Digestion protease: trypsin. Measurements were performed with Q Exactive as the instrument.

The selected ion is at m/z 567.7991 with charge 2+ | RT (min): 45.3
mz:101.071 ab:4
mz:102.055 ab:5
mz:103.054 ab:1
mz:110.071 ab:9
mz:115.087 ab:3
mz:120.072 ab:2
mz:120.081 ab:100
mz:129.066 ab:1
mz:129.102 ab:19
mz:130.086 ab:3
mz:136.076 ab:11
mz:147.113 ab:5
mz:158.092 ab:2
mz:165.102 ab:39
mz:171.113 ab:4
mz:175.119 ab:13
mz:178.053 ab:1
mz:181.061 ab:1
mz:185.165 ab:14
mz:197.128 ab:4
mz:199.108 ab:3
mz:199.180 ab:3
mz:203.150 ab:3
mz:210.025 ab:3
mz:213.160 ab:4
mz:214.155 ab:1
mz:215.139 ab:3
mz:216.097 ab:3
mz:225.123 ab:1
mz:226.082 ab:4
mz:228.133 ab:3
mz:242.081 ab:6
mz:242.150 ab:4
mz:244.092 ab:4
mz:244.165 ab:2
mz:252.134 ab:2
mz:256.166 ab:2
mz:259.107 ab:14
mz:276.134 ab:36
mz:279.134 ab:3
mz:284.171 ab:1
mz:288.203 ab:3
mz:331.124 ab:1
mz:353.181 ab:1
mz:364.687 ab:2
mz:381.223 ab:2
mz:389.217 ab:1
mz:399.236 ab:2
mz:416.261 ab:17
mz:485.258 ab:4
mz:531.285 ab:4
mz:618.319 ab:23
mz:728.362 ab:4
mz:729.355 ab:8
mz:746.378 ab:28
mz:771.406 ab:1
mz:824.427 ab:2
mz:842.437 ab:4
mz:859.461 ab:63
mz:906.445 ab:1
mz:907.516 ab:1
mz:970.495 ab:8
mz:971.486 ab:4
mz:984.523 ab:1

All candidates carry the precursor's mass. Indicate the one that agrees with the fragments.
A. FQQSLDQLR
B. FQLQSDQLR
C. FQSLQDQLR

B. A count of matched b and y ions gives 6 for A, 9 for B and 6 for C.

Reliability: almost certain, 99%
Fragment annotation: {"101.071": "Q immonium", "120.081": "F immonium", "158.092": "y1-NH3", "175.119": "y1", "214.155": "internal QL-CO", "216.097": "internal QS", "242.150": "internal QL", "244.092": "internal DQ", "259.107": "b2-NH3", "276.134": "b2", "288.203": "y2", "331.124": "internal QSD", "364.687": "y6-H2O^2", "389.217": "b3", "399.236": "y3-NH3", "416.261": "y3", "485.258": "y8-H2O^2", "531.285": "y4", "618.319": "y5", "728.362": "y6-H2O", "729.355": "y6-NH3", "746.378": "y6", "842.437": "y7-NH3", "859.461": "y7", "970.495": "y8-NH3"}